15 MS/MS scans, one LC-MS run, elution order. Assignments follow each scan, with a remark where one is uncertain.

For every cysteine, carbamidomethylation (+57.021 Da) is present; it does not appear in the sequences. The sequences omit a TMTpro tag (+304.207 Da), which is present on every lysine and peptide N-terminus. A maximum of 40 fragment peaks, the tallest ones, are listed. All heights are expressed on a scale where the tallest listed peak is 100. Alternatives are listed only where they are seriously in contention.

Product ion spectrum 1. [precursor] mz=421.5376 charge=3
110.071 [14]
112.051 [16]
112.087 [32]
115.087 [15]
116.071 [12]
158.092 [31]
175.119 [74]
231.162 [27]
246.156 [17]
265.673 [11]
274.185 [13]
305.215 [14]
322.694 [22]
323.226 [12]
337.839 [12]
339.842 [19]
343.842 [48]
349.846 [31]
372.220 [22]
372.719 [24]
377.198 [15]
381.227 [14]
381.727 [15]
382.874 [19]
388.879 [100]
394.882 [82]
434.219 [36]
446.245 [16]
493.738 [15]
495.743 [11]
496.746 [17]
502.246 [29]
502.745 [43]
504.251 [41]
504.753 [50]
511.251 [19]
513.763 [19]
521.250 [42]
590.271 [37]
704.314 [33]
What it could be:
1. RNS[+79.9663]SGMAR - secure, 98%
Ion assignments:
m/z 112.087: immonium R-NH3
m/z 158.092: y1-NH3
m/z 175.119: y1
m/z 231.162: b1^2
m/z 246.156: y2
m/z 305.215: tag ion
m/z 322.694: b3-H3PO4^2
m/z 377.198: y3
m/z 388.879: precursor-H3PO4^3
m/z 434.219: y4
m/z 521.250: y5
m/z 590.271: y6-H3PO4
m/z 704.314: y7-H3PO4

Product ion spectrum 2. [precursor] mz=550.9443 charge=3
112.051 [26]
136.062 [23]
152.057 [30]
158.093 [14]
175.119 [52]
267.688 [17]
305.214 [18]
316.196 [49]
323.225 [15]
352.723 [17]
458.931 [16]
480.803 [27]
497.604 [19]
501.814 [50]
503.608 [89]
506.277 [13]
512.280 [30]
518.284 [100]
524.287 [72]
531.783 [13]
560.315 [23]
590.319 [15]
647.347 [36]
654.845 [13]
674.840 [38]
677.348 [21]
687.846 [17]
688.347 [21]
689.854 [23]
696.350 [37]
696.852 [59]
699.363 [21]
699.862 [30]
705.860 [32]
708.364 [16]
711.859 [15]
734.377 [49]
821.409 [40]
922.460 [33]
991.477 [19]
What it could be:
1. RTS[+79.9663]TSSSSVQAR - probable, 90%
2. RT[+79.9663]STSSSSVQAR - outside chance, 10%
Ion assignments (top candidate):
m/z 158.093: y1-NH3
m/z 175.119: y1
m/z 305.214: tag ion
m/z 316.196: b3-H3PO4^2
m/z 518.284: precursor-H3PO4^3
m/z 560.315: y5
m/z 590.319: b9-H3PO4^2
m/z 647.347: y6
m/z 734.377: y7
m/z 821.409: y8
m/z 922.460: y9
m/z 991.477: y10-H3PO4

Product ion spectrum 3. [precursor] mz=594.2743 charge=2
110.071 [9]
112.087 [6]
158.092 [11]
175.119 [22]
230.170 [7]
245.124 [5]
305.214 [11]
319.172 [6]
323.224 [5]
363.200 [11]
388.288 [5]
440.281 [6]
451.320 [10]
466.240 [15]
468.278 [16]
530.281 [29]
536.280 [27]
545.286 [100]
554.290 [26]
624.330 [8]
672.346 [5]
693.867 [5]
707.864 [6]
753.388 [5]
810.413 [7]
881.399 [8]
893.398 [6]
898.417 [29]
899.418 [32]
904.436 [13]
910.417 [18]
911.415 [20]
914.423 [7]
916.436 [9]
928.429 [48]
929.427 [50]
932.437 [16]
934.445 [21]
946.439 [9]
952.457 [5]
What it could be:
1. YSS[+79.9663]FGSR - favoured, 75%
2. YS[+79.9663]SFGSR - outside chance, 25%
Ion assignments (top candidate):
m/z 112.087: immonium R-NH3
m/z 158.092: y1-NH3
m/z 175.119: y1
m/z 245.124: y2-NH3
m/z 305.214: tag ion
m/z 319.172: y3
m/z 440.281: a1
m/z 466.240: y4
m/z 468.278: b1
m/z 545.286: precursor-H3PO4^2
m/z 624.330: b3-H3PO4

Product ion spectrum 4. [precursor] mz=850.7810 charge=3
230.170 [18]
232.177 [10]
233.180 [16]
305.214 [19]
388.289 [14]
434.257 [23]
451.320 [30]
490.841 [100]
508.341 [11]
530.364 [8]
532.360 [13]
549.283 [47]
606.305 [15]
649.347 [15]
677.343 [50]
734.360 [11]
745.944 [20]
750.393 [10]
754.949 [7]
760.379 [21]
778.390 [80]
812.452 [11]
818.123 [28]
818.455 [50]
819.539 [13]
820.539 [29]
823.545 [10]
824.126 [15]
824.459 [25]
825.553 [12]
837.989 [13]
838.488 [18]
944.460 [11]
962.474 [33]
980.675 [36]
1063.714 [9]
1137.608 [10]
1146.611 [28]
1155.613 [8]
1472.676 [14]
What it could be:
1. EDGATPSPSNET[+79.9663]PKK - secure, 98%
Ion assignments:
m/z 305.214: tag ion
m/z 434.257: b1
m/z 451.320: y1
m/z 490.841: y3^2
m/z 530.364: internal-PK
m/z 532.360: y4-H3PO4^2
m/z 549.283: b2
m/z 606.305: b3
m/z 649.347: a4
m/z 677.343: b4
m/z 745.944: y8-H3PO4^2
m/z 750.393: a5
m/z 760.379: b5-H2O
m/z 778.390: b5
m/z 818.123: precursor-H3PO4^3
m/z 818.455: precursor-H3PO4^3 13C
m/z 837.989: y10-H3PO4^2
m/z 838.488: y10-H3PO4^2 13C
m/z 944.460: b7-H2O
m/z 962.474: b7
m/z 980.675: y3
m/z 1063.714: y4-H3PO4
m/z 1472.676: b12-H3PO4

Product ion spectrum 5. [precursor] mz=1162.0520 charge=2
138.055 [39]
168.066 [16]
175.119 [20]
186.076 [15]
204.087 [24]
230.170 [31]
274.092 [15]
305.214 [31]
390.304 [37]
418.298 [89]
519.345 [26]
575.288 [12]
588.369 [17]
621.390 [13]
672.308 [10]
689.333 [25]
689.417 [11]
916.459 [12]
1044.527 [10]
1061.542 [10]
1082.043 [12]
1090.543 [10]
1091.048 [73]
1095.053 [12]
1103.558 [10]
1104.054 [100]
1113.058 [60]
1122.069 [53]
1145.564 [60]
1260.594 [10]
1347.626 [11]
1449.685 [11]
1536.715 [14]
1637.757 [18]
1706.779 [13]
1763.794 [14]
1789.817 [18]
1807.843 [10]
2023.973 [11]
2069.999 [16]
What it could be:
1. LTS[+79.9663]TSTSDTQNINNSAQR isolated at M+1 - uncertain, 50%
2. LTSTS[+79.9663]TSDTQNINNSAQR isolated at M+1 - outside chance, 20%
3. LTST[+79.9663]STSDTQNINNSAQR isolated at M+1 - outside chance, 15%
4. LTSTST[+79.9663]SDTQNINNSAQR isolated at M+1 - outside chance, 10%
Ion assignments (top candidate):
m/z 175.119: y1
m/z 305.214: tag ion
m/z 390.304: a1
m/z 418.298: b1
m/z 519.345: b2
m/z 575.288: y5
m/z 588.369: b3-H3PO4
m/z 672.308: y6-NH3
m/z 689.333: y6
m/z 689.417: b4-H3PO4
m/z 916.459: y8
m/z 1044.527: y9
m/z 1145.564: y10
m/z 1260.594: y11
m/z 1347.626: y12

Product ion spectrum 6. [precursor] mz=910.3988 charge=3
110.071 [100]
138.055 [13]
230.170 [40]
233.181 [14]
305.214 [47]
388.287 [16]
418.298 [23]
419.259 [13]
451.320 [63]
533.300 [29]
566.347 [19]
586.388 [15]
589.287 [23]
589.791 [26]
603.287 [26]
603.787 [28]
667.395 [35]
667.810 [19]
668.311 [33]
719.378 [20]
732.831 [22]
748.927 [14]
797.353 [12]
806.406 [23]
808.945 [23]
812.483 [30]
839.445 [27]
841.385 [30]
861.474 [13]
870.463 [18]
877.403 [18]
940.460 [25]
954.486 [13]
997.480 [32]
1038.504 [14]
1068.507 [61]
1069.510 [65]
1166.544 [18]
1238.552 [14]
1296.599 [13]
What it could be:
1. NNWSFDHEEES[+79.9663]EGDTDK isolated at M+2 - secure, 99%
Ion assignments:
m/z 110.071: immonium H
m/z 305.214: tag ion
m/z 419.259: b1
m/z 451.320: y1
m/z 533.300: b2
m/z 566.347: y2
m/z 603.287: b7^2
m/z 603.787: b7^2 13C
m/z 667.395: y3
m/z 667.810: b8^2
m/z 668.311: b8^2 13C
m/z 719.378: b3
m/z 806.406: b4
m/z 839.445: y5
m/z 1068.507: b6
m/z 1069.510: b6 13C
m/z 1166.544: y8-H3PO4

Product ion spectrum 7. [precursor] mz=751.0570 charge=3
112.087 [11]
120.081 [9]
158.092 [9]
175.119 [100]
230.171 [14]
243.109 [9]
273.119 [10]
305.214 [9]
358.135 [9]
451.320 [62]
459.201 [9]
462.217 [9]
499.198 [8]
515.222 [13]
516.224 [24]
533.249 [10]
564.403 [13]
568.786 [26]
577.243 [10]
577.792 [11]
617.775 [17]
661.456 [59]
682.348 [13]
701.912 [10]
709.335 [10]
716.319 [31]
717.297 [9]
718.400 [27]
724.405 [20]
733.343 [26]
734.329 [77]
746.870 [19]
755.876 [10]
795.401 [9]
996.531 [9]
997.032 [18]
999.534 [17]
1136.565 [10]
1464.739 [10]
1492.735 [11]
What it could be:
1. SFRS[+79.9663]QEDLNEPIK - uncertain, 45%
2. S[+79.9663]FRSQEDLNEPIK - uncertain, 45%
Ion assignments (top candidate):
m/z 112.087: immonium R-NH3
m/z 120.081: immonium F
m/z 305.214: tag ion
m/z 451.320: y1
m/z 564.403: y2
m/z 568.786: b7-H3PO4^2
m/z 617.775: b7^2
m/z 661.456: y3
m/z 682.348: b9-H3PO4^2
m/z 718.400: precursor-H3PO4^3
m/z 746.870: b10-H3PO4^2
m/z 795.401: b11-H3PO4^2
m/z 1136.565: b7-H3PO4
m/z 1492.735: b10-H3PO4

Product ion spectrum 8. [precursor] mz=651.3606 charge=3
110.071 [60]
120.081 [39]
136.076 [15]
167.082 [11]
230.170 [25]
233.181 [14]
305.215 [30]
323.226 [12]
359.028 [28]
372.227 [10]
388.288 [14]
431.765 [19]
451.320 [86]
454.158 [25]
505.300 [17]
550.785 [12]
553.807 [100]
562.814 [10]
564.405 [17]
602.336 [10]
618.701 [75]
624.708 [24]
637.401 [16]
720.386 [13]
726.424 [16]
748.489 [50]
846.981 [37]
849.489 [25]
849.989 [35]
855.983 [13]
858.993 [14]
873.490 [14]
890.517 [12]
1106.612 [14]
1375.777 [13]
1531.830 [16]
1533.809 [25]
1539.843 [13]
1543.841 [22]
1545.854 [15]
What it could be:
1. NRPAFFS[+79.9663]PSLK - secure, 99%
Ion assignments:
m/z 120.081: immonium F
m/z 305.215: tag ion
m/z 372.227: b4^2
m/z 451.320: y1
m/z 553.807: b7-H3PO4^2
m/z 564.405: y2
m/z 602.336: b8-H3PO4^2
m/z 618.701: precursor-H3PO4^3
m/z 726.424: b4-NH3
m/z 748.489: y4
m/z 873.490: b5-NH3
m/z 890.517: b5
m/z 1106.612: b7-H3PO4
m/z 1533.809: y10

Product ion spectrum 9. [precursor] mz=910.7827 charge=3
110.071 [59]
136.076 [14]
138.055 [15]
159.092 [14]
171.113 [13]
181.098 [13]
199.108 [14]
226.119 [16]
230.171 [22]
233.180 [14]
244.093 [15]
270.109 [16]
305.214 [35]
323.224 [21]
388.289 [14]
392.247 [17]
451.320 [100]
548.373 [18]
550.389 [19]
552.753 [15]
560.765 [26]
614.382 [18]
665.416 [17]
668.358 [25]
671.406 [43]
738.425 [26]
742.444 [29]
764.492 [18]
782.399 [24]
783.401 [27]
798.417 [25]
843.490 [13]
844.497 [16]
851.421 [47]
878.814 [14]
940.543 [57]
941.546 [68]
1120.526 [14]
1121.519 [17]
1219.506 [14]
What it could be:
1. SFENS[+79.9663]PGDLGNSSLPTAGYK isolated at M+1 - secure, 99%
Ion assignments:
m/z 136.076: immonium Y
m/z 171.113: internal-LG
m/z 181.098: internal-PT-H2O
m/z 199.108: internal-PT
m/z 244.093: internal-EN
m/z 270.109: internal-PGD
m/z 305.214: tag ion
m/z 392.247: b1
m/z 451.320: y1
m/z 614.382: y2
m/z 668.358: b3
m/z 671.406: y3
m/z 742.444: y4
m/z 782.399: b4
m/z 783.401: b4 13C
m/z 843.490: y5
m/z 844.497: y5 13C
m/z 851.421: b5-H3PO4
m/z 940.543: y6
m/z 941.546: y6 13C
m/z 1120.526: b8-H3PO4
m/z 1121.519: b8-H3PO4 13C

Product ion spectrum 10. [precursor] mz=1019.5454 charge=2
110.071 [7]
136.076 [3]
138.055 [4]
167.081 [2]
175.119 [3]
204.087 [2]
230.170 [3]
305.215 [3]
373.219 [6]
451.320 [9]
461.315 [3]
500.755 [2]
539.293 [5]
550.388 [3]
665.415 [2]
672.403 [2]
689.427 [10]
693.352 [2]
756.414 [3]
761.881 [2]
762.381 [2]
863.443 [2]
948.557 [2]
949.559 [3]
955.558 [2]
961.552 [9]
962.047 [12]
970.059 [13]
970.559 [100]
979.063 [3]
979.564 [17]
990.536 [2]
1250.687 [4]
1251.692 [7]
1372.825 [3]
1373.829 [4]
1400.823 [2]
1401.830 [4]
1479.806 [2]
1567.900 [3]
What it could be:
1. RIDFIPVSPAPS[+79.9663]PTR isolated at M+1 - probable, 90%
Ion assignments:
m/z 175.119: y1
m/z 305.215: tag ion
m/z 373.219: y3
m/z 461.315: b1
m/z 539.293: y5-H3PO4
m/z 672.403: b3-NH3
m/z 689.427: b3
m/z 970.059: precursor-H3PO4^2
m/z 970.559: precursor-H3PO4^2 13C
m/z 990.536: y10-H3PO4
m/z 1250.687: y12-H3PO4
m/z 1251.692: y12-H3PO4 13C
m/z 1372.825: a10
m/z 1373.829: a10 13C
m/z 1400.823: b10
m/z 1401.830: b10 13C

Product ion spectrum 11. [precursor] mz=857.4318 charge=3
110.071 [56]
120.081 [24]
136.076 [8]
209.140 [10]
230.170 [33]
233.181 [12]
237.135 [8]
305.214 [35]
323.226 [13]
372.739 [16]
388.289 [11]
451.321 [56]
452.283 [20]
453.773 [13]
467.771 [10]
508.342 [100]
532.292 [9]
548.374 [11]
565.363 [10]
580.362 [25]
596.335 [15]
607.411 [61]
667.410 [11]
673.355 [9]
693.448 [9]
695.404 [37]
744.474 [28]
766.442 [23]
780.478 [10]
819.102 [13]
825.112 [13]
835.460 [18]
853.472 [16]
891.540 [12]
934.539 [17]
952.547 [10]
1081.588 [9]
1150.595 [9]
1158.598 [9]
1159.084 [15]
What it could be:
1. FSGVASVES[+79.9663]SSGEAFHVGK - uncertain, 45%
2. FSGVASVESSS[+79.9663]GEAFHVGK - outside chance, 30%
3. FSGVASVESS[+79.9663]SGEAFHVGK - outside chance, 25%
Ion assignments (top candidate):
m/z 110.071: immonium H
m/z 120.081: immonium F
m/z 209.140: internal-HV-CO
m/z 237.135: internal-HV
m/z 305.214: tag ion
m/z 372.739: y4^2
m/z 451.321: y1
m/z 452.283: b1
m/z 508.342: y2
m/z 596.335: b3
m/z 607.411: y3
m/z 667.410: a4
m/z 695.404: b4
m/z 744.474: y4
m/z 766.442: b5
m/z 835.460: b6-H2O
m/z 853.472: b6
m/z 891.540: y5
m/z 934.539: b7-H2O
m/z 952.547: b7
m/z 1081.588: b8
m/z 1150.595: b9-H3PO4

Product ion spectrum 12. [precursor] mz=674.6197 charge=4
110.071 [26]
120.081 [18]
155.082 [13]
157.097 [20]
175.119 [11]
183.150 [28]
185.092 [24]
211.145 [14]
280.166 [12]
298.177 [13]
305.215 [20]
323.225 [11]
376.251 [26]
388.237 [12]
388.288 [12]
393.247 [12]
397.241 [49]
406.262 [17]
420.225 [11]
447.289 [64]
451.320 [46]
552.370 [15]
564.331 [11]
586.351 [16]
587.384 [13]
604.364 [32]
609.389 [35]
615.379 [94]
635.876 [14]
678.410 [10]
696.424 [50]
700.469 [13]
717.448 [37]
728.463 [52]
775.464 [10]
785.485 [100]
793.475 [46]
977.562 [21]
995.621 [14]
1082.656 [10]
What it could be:
1. AAPALGPLSSS[+79.9663]PLATPSPSGTK - uncertain, 60%
2. AAPALGPLSSSPLAT[+79.9663]PSPSGTK - outside chance, 25%
3. AAPALGPLSS[+79.9663]SPLATPSPSGTK - outside chance, 10%
Ion assignments (top candidate):
m/z 155.082: internal-GP
m/z 157.097: internal-PS-CO
m/z 183.150: internal-PL-CO
m/z 185.092: internal-PS
m/z 211.145: internal-PL
m/z 280.166: internal-PLS-H2O
m/z 298.177: internal-PLS
m/z 305.215: tag ion
m/z 376.251: b1
m/z 388.237: y5-H2O^2
m/z 397.241: y5^2
m/z 447.289: b2
m/z 451.320: y1
m/z 552.370: y2
m/z 587.384: a4
m/z 609.389: y3
m/z 615.379: b4
m/z 678.410: y4-H2O
m/z 696.424: y4
m/z 700.469: a5
m/z 728.463: b5
m/z 775.464: y5-H2O
m/z 785.485: b6
m/z 793.475: y5
m/z 977.562: y7
m/z 995.621: b8
m/z 1082.656: b9

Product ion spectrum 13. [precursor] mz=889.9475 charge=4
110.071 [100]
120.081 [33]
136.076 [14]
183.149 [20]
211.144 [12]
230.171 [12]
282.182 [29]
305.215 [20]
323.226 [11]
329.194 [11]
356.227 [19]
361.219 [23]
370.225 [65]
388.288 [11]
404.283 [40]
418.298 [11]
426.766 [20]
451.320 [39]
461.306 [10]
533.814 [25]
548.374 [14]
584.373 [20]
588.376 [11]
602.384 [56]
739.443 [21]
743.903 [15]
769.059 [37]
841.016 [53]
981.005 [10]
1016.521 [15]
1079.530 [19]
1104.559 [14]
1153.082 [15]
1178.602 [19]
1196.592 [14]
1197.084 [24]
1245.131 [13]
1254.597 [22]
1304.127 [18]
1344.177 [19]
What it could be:
1. VPTHIVDYS[+79.9663]EAEQTDEELREEIHK isolated at M+1 - uncertain, 55%
2. VPTHIVDYSEAEQT[+79.9663]DEELREEIHK isolated at M+1 - outside chance, 20%
3. VPTHIVDY[+79.9663]SEAEQTDEELREEIHK isolated at M+1 - outside chance, 15%
Ion assignments (top candidate):
m/z 110.071: immonium H
m/z 136.076: immonium Y
m/z 305.215: tag ion
m/z 361.219: b4-H2O^2
m/z 370.225: b4^2
m/z 404.283: b1
m/z 426.766: b5^2
m/z 451.320: y1
m/z 533.814: b7^2
m/z 584.373: b3-H2O
m/z 588.376: y2
m/z 602.384: b3
m/z 739.443: b4
m/z 1196.592: y17-H3PO4^2
m/z 1197.084: y17-H3PO4^2 13C

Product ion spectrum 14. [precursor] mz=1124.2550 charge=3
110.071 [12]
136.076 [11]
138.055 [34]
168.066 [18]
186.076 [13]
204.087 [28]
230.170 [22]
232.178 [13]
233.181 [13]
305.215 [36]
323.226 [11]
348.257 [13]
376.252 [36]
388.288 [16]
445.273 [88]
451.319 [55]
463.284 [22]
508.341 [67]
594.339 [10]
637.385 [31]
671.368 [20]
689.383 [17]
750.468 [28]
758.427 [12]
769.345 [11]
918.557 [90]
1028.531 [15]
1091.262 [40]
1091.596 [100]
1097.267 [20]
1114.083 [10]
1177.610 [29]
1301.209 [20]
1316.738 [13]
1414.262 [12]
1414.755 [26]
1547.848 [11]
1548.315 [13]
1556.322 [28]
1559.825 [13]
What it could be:
1. AS[+79.9663]PEPELQLRPYQMEVAQPALEGK isolated at M+1 - probable, 90%
Ion assignments:
m/z 136.076: immonium Y
m/z 305.215: tag ion
m/z 348.257: a1
m/z 376.252: b1
m/z 445.273: b2-H3PO4
m/z 451.319: y1
m/z 508.341: y2
m/z 637.385: y3
m/z 671.368: b4-H3PO4
m/z 750.468: y4
m/z 769.345: b4
m/z 918.557: y6
m/z 1028.531: b15-H3PO4^2
m/z 1091.262: precursor-H3PO4^3
m/z 1091.596: precursor-H3PO4^3 13C
m/z 1177.610: b18-H3PO4^2
m/z 1301.209: y20^2
m/z 1414.262: y22^2
m/z 1414.755: y22^2 13C

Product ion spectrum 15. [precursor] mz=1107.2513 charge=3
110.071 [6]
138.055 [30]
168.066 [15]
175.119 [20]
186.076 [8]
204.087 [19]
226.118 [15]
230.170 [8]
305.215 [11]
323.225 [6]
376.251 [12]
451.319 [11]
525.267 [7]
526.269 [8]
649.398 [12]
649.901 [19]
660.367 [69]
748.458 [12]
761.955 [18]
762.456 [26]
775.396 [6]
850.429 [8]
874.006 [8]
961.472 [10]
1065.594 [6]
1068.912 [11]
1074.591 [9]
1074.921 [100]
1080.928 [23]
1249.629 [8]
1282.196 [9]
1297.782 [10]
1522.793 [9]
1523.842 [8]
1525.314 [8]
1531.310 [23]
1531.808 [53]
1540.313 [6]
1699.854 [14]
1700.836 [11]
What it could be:
1. AVQTRPVLQPQPGSLNS[+79.9663]SIWDGSEVLR isolated at M+1 - outside chance, 30%
2. AVQTRPVLQPQPGSLNSS[+79.9663]IWDGSEVLR isolated at M+1 - outside chance, 30%
3. AVQTRPVLQPQPGS[+79.9663]LNSSIWDGSEVLR isolated at M+1 - outside chance, 15%
4. AVQTRPVLQPQPGS[+79.9663]LN[+0.9840]SSIWDGSEVLR - outside chance, 5%
Ion assignments (top candidate):
m/z 175.119: y1
m/z 305.215: tag ion
m/z 376.251: b1
m/z 649.398: b9^2
m/z 649.901: b9^2 13C
m/z 660.367: y6
m/z 761.955: b11^2
m/z 762.456: b11^2 13C
m/z 775.396: y7
m/z 961.472: y8
m/z 1297.782: b9

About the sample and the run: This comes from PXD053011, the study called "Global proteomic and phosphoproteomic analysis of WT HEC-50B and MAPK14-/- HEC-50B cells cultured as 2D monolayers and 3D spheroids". Organism(s): Homo sapiens. Recorded for this sample: strain: HEC-50B; material: cells; time: 12 days culture; extract: phosphopeptides (Fe-NTA enrichment); mixed conditions: wild type and MAPK14 knockout, 2D monolayer and 3D spheroid; fraction: 2. Proteolysis was carried out with trypsin. Acquisition details: instrument Orbitrap Exploris 480, fragmentation HCD.